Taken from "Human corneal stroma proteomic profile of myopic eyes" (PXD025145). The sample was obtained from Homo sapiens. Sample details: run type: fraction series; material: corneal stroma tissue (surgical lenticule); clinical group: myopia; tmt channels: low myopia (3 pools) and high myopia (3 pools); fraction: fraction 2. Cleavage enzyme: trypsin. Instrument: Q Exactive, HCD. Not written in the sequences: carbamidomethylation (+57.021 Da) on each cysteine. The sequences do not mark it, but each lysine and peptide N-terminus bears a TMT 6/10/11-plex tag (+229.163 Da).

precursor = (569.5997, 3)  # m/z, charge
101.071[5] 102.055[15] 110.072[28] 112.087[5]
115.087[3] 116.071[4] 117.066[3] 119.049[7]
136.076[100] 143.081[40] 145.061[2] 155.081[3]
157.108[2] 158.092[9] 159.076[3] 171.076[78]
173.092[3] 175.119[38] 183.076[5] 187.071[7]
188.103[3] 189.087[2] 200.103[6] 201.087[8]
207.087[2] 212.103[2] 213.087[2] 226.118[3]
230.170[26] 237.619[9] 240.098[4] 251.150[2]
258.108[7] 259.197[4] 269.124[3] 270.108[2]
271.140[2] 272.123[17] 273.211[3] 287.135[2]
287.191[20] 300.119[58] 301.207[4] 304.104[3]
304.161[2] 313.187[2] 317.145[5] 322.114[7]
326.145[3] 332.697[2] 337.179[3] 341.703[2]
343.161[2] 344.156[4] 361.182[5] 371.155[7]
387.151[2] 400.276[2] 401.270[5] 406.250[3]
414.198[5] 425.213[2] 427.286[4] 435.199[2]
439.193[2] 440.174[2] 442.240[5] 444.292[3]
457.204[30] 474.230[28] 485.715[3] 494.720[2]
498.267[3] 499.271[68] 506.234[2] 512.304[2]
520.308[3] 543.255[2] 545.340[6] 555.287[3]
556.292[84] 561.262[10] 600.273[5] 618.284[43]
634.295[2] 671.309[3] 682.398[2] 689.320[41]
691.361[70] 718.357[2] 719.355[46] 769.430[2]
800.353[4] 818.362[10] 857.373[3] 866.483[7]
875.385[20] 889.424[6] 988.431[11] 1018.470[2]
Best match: GPDGYP(ox)GEAGSP(ox)GER
Confidence: good
Modified residues: oxidation on P6 and oxidation on P12 | Mass error: +1.5 ppm | Explained intensity: 83% | From protein: Collagen alpha-2(VI) chain (COL6A2, P12110) | Position in protein: 352-366 | Organism: Homo sapiens | Precursor neutral mass: 1705.777 Da
Interpreted peaks: immonium E (102.055); immonium R-NH3 (112.087); internal GS-CO (117.066); immonium Y (136.076); internal P(ox)G-CO (143.081); internal GS (145.061); y1-H2O (157.108); y1-NH3 (158.092); internal GE-CO (159.076); internal P(ox)G (171.076); internal EA-CO (173.092); y1 (175.119); internal EA-H2O (183.076); internal GE (187.071); internal EA (201.087); internal PD (213.087); whole tag (230.170); y4++ (237.619); internal GEA-H2O (240.098); internal GEA (258.108); a1 (259.197); internal PDG (270.108); y2-NH3 (287.135); b1 (287.191); internal P(ox)GE (300.119); y2 (304.161); y3-NH3 (344.156); y3 (361.182); internal P(ox)GEA (371.155); internal SP(ox)GE (387.151); y4-NH3 (457.204); y4 (474.230); y10-H2O++ (485.715); y10++ (494.720); b3 (499.271); y5-H2O (543.255); b4 (556.292); y5 (561.262); y6-H2O (600.273); y6 (618.284); y7-H2O (671.309); y7 (689.320); a5 (691.361); b5 (719.355); y8-H2O (800.353); y8 (818.362); y9-H2O (857.373); y9 (875.385); b7 (889.424); y10 (988.431); b8 (1018.470)